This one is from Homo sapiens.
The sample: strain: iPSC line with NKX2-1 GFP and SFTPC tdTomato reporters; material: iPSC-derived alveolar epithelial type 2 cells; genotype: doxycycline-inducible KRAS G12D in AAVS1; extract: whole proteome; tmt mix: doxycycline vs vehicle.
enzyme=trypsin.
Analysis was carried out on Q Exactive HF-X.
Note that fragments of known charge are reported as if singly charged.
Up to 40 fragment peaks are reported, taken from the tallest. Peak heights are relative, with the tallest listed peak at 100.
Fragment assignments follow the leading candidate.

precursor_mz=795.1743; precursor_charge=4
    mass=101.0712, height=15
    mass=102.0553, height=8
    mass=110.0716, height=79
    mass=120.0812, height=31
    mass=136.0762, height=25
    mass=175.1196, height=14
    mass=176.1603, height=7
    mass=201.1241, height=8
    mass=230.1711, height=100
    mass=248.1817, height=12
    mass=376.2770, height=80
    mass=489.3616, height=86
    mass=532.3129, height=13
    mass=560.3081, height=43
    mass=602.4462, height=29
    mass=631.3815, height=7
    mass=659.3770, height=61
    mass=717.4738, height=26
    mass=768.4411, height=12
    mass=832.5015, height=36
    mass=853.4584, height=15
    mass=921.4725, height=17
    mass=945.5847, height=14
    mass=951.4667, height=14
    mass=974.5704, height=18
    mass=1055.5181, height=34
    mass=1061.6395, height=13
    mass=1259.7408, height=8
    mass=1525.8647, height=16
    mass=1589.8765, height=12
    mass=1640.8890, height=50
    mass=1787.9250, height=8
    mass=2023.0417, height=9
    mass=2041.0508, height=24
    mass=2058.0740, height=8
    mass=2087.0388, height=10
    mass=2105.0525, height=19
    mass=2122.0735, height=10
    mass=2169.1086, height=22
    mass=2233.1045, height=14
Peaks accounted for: immonium Q at 101.0712 | immonium E at 102.0553 | immonium H at 110.0716 | whole tag at 230.1711 | y_1+ at 376.2770 | y_2+ at 489.3616 | a_3+ at 532.3129 | b_3+ at 560.3081 | y_3+ at 602.4462 | a_4+ at 631.3815 | b_4+ at 659.3770 | y_4+ at 717.4738 | y_5+ at 832.5015 | b_6+ at 853.4584 | y_6+ at 945.5847 | b_8+ at 1055.5181 | b_10+ at 1525.8647 | b_11+ at 1640.8890 | b_12+ at 1787.9250 | b_15-CH4SO+ at 2041.0508 | b_15-H2O+ at 2087.0388 | b_15+ at 2105.0525 | b_16-CH4SO+ at 2169.1086 | b_16+ at 2233.1045
Best candidate: (tmt)-AC(cam)VVHGSDLK(tmt)DM(ox)TSEQLDDILK(tmt) (99%)
Formula: C127[13C]12H232N31[15N]3O45S2 | Calculated mass: 3176.6666 Da | Precursor mass error: +0.5 ppm | Intensity explained: 79% | Backbone bonds with an ion: 14 of 21 | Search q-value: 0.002 | From protein: Sodium/potassium-transporting ATPase subunit alpha-1 (ATP1A1, P05023) | Protein positions: 662-683 | Taxon: Homo sapiens | Order not shown by the fragments: A1-V3, H5-G6, S7-D8, L9-K10, T13-E15